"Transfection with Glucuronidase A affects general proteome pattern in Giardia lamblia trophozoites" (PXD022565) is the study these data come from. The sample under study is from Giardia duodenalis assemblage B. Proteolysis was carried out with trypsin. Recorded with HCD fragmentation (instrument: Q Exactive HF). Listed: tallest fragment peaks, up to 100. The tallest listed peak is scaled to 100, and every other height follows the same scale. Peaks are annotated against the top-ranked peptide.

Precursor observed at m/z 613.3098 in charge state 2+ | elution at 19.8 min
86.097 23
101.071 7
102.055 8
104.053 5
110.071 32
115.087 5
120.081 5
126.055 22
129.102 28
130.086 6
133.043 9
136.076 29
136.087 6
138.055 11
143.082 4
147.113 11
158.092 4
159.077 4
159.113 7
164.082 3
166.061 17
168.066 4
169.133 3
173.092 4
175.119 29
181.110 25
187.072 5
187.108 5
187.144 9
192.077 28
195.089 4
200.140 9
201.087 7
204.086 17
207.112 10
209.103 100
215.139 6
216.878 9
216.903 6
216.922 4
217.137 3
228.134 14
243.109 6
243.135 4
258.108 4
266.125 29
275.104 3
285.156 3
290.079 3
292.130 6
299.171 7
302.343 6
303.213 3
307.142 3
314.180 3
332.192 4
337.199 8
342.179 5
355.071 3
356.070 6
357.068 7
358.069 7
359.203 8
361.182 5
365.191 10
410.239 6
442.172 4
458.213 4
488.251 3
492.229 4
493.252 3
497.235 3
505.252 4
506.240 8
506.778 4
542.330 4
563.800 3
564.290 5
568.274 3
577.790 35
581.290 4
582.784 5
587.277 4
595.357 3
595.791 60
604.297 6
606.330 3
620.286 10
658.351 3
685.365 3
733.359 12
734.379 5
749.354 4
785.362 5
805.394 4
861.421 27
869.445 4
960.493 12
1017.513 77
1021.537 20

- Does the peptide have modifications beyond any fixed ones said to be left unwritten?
  No, none to report.

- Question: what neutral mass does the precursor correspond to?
  1224.605 Da, obtained as 2 × (m/z − 1.00728).

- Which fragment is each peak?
  175.12 -> y1, 361.18 -> y3, 492.23 -> y4, 620.29 -> y5, 733.36 -> y6, 861.42 -> y7, 960.49 -> y8, 1017.51 -> y9, 577.79 -> y10^2, 209.10 -> b2, 266.13 -> b3, 365.19 -> b4, 493.25 -> b5, 606.33 -> b6, 158.09 -> y1-NH3, 181.11 -> a2, 337.20 -> a4, 604.30 -> p-H2O^2, 159.08 -> internal GE-CO, 187.07 -> internal GE, 195.09 -> internal HG, 200.14 -> internal VQ-CO, 228.13 -> internal VQ, 285.16 -> internal GVQ, 86.10 -> immonium L/I, 101.07 -> immonium Q, 102.06 -> immonium E, 104.05 -> immonium M, 110.07 -> immonium H

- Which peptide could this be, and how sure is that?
  1) AHGVQLQMGER	very strong, 99%

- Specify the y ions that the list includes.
  y1, y3, y4, y5, y6, y7, y8, y9 and y10.

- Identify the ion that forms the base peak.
  Peak m/z 209.103 -> b2: the first 2 residues (AH), charge 1+.

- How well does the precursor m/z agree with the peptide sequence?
  Calculation gives m/z 613.3089, hence an error of +1.4 ppm.

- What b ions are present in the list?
  b2, b3, b4, b5 and b6.